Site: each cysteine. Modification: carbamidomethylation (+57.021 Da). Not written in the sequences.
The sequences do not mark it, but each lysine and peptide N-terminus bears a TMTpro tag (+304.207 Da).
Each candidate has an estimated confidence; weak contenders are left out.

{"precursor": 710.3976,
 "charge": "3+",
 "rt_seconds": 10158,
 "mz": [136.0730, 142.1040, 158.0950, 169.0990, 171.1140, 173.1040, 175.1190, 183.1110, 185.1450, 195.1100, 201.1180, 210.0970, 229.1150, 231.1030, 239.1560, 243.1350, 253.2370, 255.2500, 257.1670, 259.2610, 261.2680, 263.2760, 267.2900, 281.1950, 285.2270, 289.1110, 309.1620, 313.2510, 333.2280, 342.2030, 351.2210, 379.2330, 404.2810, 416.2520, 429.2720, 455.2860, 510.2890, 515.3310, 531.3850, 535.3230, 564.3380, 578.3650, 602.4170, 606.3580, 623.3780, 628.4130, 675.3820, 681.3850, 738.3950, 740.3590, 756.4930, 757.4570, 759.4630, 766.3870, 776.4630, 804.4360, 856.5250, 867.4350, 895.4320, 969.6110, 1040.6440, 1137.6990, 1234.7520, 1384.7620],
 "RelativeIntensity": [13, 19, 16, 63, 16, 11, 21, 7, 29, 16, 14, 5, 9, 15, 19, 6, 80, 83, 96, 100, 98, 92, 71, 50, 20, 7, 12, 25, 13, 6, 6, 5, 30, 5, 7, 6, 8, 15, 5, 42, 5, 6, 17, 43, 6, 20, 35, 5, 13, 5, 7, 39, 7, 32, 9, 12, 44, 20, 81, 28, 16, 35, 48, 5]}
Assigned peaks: y1 +R = 175.1190; y5 = 515.3310; y6 +L = 628.4130; y7 +E = 757.4570; y7^2 = 379.2330; y8 +V = 856.5250; y9 +L = 969.6110; y10 +A = 1040.6440; y11 +P = 1137.6990; y12 +P = 1234.7520; b1 +V = 404.2810; b2 +M = 535.3230; b3 +A = 606.3580; b4 +C = 766.3870; b5 +E = 895.4320; y1-17 = 158.0950; a3 = 578.3650; a4 = 738.3950; a5 = 867.4350; int. LVE = 342.2030; int. LVEL = 455.2860; int. PALVE = 510.2890; int. PALVEL = 623.3780
What it could be:
- VMACEPPALVELVAAVR: near certain, 99%
PTMs: only the fixed ones
Molecular formula: C88[13C]7H162N22[15N]2O26S2
Error: +0.0 ppm
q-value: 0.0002
Observed mass: 2128.171 Da
Order not fixed by the main ion series: V13-V16

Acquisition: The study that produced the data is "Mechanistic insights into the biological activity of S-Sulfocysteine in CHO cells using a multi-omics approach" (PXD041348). Sample source (organism): Cricetulus griseus. Proteins were digested with trypsin. Acquisition instrument: timsTOF Pro.